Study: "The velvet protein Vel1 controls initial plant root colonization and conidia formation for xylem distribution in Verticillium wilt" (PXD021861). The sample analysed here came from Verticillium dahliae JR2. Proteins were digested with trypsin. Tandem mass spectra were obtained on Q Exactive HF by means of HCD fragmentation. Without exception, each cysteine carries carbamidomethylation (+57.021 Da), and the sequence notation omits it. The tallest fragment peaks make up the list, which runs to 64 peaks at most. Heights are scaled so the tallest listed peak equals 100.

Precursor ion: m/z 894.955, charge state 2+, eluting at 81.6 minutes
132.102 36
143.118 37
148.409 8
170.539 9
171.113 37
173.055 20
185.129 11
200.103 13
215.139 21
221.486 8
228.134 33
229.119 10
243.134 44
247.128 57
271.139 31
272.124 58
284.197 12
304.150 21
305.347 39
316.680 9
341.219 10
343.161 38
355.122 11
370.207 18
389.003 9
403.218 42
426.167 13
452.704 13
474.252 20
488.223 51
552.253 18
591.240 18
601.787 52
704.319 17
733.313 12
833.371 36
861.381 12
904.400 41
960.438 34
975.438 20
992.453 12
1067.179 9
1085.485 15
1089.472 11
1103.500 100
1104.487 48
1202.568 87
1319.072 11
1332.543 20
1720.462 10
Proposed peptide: LEAGDAFEAAQVIAVGDL (99%)
Explained intensity: 67% | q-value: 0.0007 | Residues whose order the peaks leave open: L1-E2, A3-F7
Ions assigned: 1103.500 -> b11, 1202.568 -> b12, 272.124 -> int EAA, 247.128 -> y2, 243.134 -> b2, 403.218 -> y4, 904.400 -> b9, 343.161 -> int AVGD, 171.113 -> int AV, 143.118 -> int AV-28, 132.102 -> y1, 833.371 -> b8, 228.134 -> int QV, 271.139 -> int AAQ, 304.150 -> y3, 215.139 -> a2, 474.252 -> y5, 975.438 -> b10, 173.055 -> int GD, 370.207 -> int AAQV, 704.319 -> b7, 1085.485 -> b11-18, 200.103 -> int AQ, 284.197 -> int VIA, 185.129 -> int IA, 229.119 -> y2-18, 341.219 -> int QVI